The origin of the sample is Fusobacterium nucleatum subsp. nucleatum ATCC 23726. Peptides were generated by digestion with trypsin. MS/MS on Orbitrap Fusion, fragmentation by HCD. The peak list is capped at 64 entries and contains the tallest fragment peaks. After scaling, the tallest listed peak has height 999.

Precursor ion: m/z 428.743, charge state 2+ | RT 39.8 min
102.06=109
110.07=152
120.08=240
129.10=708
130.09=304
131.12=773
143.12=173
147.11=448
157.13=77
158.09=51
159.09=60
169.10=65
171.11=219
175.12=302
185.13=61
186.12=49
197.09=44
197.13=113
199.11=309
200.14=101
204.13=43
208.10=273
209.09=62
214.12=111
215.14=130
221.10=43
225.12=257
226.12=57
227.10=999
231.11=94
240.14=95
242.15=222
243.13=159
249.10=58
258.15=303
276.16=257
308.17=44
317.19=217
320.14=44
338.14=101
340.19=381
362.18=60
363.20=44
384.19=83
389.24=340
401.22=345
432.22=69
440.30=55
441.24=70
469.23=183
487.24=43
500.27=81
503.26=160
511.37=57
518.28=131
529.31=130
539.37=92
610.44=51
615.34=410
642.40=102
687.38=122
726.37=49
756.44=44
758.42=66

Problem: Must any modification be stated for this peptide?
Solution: No, none.

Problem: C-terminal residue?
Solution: Lysine (K)

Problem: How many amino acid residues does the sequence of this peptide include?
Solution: 7 residues long.

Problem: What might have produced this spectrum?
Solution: LQPELEK
Confidence: confident

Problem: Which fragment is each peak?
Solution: 102.06 = imm. E, 129.10 = y1-H2O, 130.09 = y1-NH3, 147.11 = y1, 225.12 = b2-NH3, 242.15 = b2, 258.15 = y2-H2O, 276.16 = y2, 308.17 = y5++, 340.19 = internal PEL, 363.20 = y6-H2O++, 389.24 = y3, 469.23 = internal PELE, 500.27 = y4-H2O, 518.28 = y4, 615.34 = y5, 726.37 = y6-NH3

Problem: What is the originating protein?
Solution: Membrane protein insertase YidC (yidC, Q8RHA4), residues 58 to 64.

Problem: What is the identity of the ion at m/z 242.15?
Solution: Peak at m/z 242.15, assigned b2: the first 2 residues (LQ), charge 1+.

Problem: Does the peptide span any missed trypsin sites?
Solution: Zero.